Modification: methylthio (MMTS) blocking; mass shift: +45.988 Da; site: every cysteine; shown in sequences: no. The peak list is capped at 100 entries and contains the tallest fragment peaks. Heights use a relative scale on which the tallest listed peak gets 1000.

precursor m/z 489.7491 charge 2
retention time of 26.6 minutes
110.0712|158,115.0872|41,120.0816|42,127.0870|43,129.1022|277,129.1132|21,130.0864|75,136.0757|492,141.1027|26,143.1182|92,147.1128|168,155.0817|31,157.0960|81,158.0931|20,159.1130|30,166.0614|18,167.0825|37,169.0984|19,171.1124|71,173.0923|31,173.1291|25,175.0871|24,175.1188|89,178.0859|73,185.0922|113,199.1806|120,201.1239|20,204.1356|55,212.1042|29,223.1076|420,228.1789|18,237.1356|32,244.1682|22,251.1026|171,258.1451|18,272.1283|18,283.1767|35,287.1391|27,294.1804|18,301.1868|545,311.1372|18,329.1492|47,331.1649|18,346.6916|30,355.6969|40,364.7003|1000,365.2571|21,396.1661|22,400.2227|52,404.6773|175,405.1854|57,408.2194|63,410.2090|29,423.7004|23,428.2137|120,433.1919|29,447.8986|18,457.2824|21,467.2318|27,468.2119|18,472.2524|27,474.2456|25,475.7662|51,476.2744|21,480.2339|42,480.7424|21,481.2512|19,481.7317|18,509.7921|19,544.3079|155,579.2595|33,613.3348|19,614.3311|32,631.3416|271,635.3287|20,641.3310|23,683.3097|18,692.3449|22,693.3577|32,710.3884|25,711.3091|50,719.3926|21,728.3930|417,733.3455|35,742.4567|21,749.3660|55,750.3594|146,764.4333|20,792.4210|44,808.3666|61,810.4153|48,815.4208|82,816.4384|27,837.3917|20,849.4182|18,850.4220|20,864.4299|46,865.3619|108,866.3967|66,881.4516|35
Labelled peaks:
ion	m/z
y1+ +K	147.1128
y2+ +G	204.1356
y3+ +P	301.1868
y6+ +SGV	544.3079
y7+ +S	631.3416
y8+ +P	728.3930
y8++	364.7003
y9+ +S	815.4208
y9++	408.2194
b2+ +YS	251.1026
y1-H2O+	129.1022
y1-NH3+	130.0864
y3-H2O+	283.1767
y7-H2O+	613.3348
y8-H2O+	710.3884
y8-H2O++	355.6969
a2+	223.1076
p-H2O++	480.7424
internal-PG-CO	127.0870
internal-PG	155.0817
internal-GV	157.0960
internal-SP-H2O	167.0825
internal-SP	185.0922
internal-PSSGV	428.2137
Imm-Y	136.0757
Candidates:
* YSPSSGVPGK 99%
Modifications: none
Elemental formula: C43H67N11O15
Precursor error: +1.9 ppm
Explained intensity: 62%
Cleavages seen: 7 of 9
Source protein: Tetratricopeptide repeat protein 39B (Ttc39b, D3ZC96)
Position in protein: 458-467
Order not shown by the fragments: S5-V7

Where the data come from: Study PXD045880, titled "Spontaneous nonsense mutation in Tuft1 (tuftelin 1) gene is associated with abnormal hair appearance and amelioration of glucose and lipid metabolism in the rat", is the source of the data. Taxon: Rattus norvegicus. Recorded for this sample: strain: BXH6 recombinant inbred; material: liver; genotype: wild type. Protein cleavage by trypsin. Fragmentation by HCD; spectra measured on Orbitrap Exploris 480.